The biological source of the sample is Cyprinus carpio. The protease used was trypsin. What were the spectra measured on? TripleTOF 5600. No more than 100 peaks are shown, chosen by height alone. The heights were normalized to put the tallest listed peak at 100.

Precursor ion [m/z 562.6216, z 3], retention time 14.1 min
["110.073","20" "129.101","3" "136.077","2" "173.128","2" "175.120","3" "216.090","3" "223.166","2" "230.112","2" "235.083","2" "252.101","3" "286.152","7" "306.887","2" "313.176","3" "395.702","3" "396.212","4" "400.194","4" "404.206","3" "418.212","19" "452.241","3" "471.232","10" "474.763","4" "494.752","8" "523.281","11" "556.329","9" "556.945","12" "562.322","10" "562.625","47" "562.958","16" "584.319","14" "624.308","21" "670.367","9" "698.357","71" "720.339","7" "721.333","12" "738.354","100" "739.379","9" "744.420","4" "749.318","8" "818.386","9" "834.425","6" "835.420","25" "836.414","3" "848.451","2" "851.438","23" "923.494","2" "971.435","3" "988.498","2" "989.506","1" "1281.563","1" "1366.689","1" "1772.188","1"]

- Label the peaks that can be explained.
  175.120 -> y1 +R | 624.308 -> y5 | 738.354 -> y6 +N | 851.438 -> y7 +I | 988.498 -> y8 +H | 494.752 -> y8^2 | 136.077 -> b2^2 +RN | 400.194 -> b3 +E | 471.232 -> b4 +A | 584.319 -> b5 +I | 698.357 -> b6 +N | 835.420 -> b7 +H | 418.212 -> b7^2 | 286.152 -> y2-NH3 | 720.339 -> y6-H2O | 721.333 -> y6-NH3 | 818.386 -> b7-NH3 | 670.367 -> a6 | 556.945 -> parent-NH3^3 | 562.625 -> parent^3 | 110.073 -> Imm-H | 562.958 -> parent^3 M+1 | 989.506 -> y8 M+1

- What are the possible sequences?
  RNEAINHINTGYQR
Confidence: near certain